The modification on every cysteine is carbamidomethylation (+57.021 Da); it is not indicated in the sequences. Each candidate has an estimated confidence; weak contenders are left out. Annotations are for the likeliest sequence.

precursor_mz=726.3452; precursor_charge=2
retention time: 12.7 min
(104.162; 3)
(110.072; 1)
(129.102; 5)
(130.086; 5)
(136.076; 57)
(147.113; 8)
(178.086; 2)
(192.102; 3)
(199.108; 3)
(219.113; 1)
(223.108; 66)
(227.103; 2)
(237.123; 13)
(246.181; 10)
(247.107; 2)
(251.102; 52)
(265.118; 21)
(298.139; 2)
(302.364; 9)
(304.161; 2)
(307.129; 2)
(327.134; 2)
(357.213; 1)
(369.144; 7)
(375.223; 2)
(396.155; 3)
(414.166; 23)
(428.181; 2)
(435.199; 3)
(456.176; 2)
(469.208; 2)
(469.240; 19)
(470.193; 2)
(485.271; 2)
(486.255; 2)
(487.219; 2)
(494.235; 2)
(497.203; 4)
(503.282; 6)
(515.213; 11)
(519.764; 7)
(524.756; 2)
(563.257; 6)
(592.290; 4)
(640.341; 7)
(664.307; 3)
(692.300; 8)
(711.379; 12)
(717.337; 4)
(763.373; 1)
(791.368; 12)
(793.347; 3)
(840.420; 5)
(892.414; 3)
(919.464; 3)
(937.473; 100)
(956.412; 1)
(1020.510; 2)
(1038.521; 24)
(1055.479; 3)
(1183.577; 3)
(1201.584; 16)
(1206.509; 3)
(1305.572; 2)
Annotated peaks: 147.113 [y1+], 246.181 [y2+], 375.223 [y3+], 503.282 [y4+], 640.341 [y5+], 711.379 [y6+], 840.420 [y7+], 937.473 [y8+], 469.240 [y8++], 1038.521 [y9+], 519.764 [y9++], 1201.584 [y10+], 251.102 [b2+], 414.166 [b3+], 515.213 [b4+], 1206.509 [b10+], 1305.572 [b11+], 129.102 [y1-H2O+], 130.086 [y1-NH3+], 357.213 [y3-H2O+], 485.271 [y4-H2O+], 486.255 [y4-NH3+], 919.464 [y8-H2O+], 1020.510 [y9-H2O+], 1183.577 [y10-H2O+], 592.290 [y10-H2O++], 396.155 [b3-H2O+], 497.203 [b4-H2O+], 223.108 [a2+], 487.219 [a4+], 717.337 [p-H2O++], 199.108 [int TP], 227.103 [int PE], 237.123 [int YT-CO], 247.107 [int YT-H2O], 265.118 [int YT], 298.139 [int PEA], 327.134 [int YY], 428.181 [int YYT], 435.199 [int PEAH], 494.235 [int HQEV], 563.257 [int PEAHQ], 692.300 [int PEAHQE], 110.072 [immonium H], 136.076 [immonium Y]
Match: SYYTPEAHQEVK
How sure: almost certain, 99%
Other contenders: none
Calculated mass: 1450.6729 Da; Precursor mass error: +2.1 ppm; Bond coverage: 10 of 11; Neutral mass: 1450.676 Da; Order not fixed by the main ion series: S1-Y2

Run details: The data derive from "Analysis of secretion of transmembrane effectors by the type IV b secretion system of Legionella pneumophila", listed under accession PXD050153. Biological source: Legionella pneumophila. The study asks how transmembrane-domain effectors of Legionella pneumophila are secreted by the type IVb (Dot/Icm) secretion system. Bacterial crude membranes were separated on a sucrose density gradient into 12 fractions, and fractions were analysed by in-gel digestion and LC-MS/MS to profile effector localisation. Some inner membrane samples were urea-extracted before analysis. The proteins had been digested by trypsin. Fragmentation was carried out by HCD, with Q Exactive as the instrument.